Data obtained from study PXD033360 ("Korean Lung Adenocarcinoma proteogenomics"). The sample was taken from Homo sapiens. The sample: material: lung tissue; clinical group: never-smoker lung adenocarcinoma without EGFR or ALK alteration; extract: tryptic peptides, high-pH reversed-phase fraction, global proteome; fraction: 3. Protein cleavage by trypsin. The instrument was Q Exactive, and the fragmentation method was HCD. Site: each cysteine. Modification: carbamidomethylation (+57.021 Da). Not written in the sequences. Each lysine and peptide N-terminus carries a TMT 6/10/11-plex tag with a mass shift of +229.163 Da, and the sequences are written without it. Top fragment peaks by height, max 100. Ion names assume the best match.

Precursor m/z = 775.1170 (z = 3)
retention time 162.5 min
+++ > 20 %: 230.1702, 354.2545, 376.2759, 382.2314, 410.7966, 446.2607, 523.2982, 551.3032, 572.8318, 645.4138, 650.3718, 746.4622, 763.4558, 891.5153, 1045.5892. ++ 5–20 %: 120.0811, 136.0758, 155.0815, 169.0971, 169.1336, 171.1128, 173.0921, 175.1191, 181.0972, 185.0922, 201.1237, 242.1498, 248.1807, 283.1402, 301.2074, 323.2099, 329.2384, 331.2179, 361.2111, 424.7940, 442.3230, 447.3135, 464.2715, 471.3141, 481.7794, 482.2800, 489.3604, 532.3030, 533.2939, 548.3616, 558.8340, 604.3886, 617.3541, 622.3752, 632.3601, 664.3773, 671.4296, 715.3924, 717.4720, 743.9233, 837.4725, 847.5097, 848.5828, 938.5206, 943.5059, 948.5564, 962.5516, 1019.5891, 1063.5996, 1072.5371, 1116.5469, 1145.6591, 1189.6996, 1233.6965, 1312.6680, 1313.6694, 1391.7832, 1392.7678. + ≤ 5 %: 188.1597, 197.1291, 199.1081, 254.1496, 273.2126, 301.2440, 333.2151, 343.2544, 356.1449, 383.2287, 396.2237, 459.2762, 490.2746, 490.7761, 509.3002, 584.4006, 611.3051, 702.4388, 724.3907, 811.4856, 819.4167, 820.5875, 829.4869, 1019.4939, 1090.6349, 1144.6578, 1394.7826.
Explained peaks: 376.2759 is y1 +K; 447.3135 is y2 +A; 548.3616 is y3 +T; 645.4138 is y4 +P; 323.2099 is y4^2+; 746.4622 is y5 +T; 847.5097 is y6 +T; 948.5564 is y7 +T; 1019.5891 is y8 +A; 1090.6349 is y9 +A; 301.2074 is b1 +A; 464.2715 is b2 +Y; 551.3032 is b3 +S; 650.3718 is b4 +V; 763.4558 is b5 +L; 891.5153 is b6 +Q; 962.5516 is b7 +A; 1063.5996 is b8 +T; 1233.6965 is b10 +VA; 446.2607 is b2-18; 533.2939 is b3-18; 632.3601 is b4-18; 1045.5892 is b8-18; 1144.6578 is b9-18; 273.2126 is a1; 622.3752 is a4; 155.0815 is int AT-18; 171.1128 is int VA; 173.0921 is int AT; 181.0972 is int TP-18; 199.1081 is int TP; 201.1237 is int TV; 242.1498 is int LQ; 136.0758 is imm(Y); 230.1702 is cleaved tag; 1145.6591 is b9-18 M+1
Leading candidate: AYSVLQATVAAATTTPTAK (very high)
PTMs: only the fixed ones
Calculated mass: 2322.3201 Da
Explained intensity: 52%
Bond coverage: 17 of 18
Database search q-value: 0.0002
Taxon: Homo sapiens
Measured neutral mass: 2322.329 Da